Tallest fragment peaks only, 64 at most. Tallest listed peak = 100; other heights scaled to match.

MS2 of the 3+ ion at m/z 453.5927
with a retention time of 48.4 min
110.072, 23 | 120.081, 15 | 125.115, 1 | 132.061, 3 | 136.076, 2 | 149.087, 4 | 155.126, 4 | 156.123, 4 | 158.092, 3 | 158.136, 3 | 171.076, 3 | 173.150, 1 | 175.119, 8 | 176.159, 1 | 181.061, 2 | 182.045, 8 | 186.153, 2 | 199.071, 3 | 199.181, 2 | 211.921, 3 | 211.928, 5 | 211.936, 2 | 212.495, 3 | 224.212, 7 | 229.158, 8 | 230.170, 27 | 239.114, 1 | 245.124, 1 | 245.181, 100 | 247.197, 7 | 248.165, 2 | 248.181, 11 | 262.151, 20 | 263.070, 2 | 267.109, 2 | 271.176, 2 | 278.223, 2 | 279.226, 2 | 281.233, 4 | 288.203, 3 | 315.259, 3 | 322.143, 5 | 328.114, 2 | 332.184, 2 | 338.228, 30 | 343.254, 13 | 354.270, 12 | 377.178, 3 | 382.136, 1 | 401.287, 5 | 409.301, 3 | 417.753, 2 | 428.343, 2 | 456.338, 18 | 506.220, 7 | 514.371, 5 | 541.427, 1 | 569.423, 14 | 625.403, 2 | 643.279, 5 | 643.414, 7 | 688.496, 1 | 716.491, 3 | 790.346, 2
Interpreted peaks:
mz,ion
175.119,y1
262.151,y2
377.178,y3
506.220,y4
643.279,y5
322.143,y5^2
790.346,y6
343.254,b1
456.338,b2
569.423,b3
716.491,b4
158.092,y1-NH3
245.124,y2-NH3
315.259,a1
428.343,a2
541.427,a3
688.496,a4
382.136,internal HED
110.072,imm(H)
120.081,imm(F)
230.170,tag ion
Candidate peptides:
#1 (tmt)-LILFHEDSR, high
Formula: C59[13C]4H100N15[15N]O17
Calculated mass: 1357.7557 Da
Mass error: +0.4 ppm
Bond coverage: 8 of 8
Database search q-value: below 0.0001
Order taken from the database: none

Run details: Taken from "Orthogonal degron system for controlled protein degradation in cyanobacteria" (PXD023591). Organism: Synechococcus elongatus PCC 7942 = FACHB-805. Sample details: strain: PCC 7942; method: TMT labelling, nanoLC-MS/MS Q Exactive HF-X, HCD DDA; mixed conditions: uninduced, 2 h induced, 4 h induced degron system (3 replicates each). Proteolysis was carried out with trypsin.